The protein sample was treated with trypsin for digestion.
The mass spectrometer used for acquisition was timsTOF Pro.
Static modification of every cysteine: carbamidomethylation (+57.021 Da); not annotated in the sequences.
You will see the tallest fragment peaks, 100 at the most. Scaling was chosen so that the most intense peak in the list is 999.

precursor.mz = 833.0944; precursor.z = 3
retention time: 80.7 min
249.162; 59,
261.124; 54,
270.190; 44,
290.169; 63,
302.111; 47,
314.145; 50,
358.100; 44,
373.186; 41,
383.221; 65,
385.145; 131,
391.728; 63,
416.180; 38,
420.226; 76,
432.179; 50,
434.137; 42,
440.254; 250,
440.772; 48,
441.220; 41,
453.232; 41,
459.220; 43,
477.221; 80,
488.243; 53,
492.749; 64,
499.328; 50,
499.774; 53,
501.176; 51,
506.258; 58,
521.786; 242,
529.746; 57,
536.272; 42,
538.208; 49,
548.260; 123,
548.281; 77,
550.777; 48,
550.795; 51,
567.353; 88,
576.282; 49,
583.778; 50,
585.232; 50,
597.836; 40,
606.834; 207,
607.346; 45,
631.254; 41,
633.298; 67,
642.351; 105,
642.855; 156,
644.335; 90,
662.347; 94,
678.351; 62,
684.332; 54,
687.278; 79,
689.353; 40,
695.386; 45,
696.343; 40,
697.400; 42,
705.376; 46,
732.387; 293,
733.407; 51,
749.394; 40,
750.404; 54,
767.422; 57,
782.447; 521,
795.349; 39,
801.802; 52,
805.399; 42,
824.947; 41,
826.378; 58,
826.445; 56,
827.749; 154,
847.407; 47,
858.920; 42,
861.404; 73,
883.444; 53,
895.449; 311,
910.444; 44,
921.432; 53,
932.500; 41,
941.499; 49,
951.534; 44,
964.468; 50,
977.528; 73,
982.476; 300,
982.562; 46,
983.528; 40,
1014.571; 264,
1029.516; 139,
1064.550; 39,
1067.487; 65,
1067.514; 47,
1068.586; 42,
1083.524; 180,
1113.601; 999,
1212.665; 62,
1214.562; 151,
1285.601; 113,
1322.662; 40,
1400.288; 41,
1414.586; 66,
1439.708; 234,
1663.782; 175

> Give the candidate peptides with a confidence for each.
RLPSLTNPYAVAMTSYALASENK
How sure: almost certain, 99%
Next best: none

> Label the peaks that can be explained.
1113.601 b10
782.447 b7
895.449 y8
982.476 y9
732.387 y7
440.254 b8++
521.786 b9++
606.834 b11++
1083.524 y10
642.855 b12++ M+1
1214.562 y11
548.260 y5
1285.601 y12
642.351 b12++
567.353 b5
477.221 y4
633.298 PYAVAM internal
383.221 b7-NH3++
391.728 b7++
1212.665 b11
261.124 PY internal
684.332 y13-NH3++
883.444 b16++
964.468 y9-H2O
270.190 b2
910.444 b17-NH3++
459.220 y4-H2O
373.186 AVAM internal
597.836 b11-H2O++
749.394 b14-H2O++

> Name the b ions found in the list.
b2, b5, b7, b8, b9, b10, b11, b12 and b16.

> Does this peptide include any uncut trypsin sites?
The count is 1, after R1.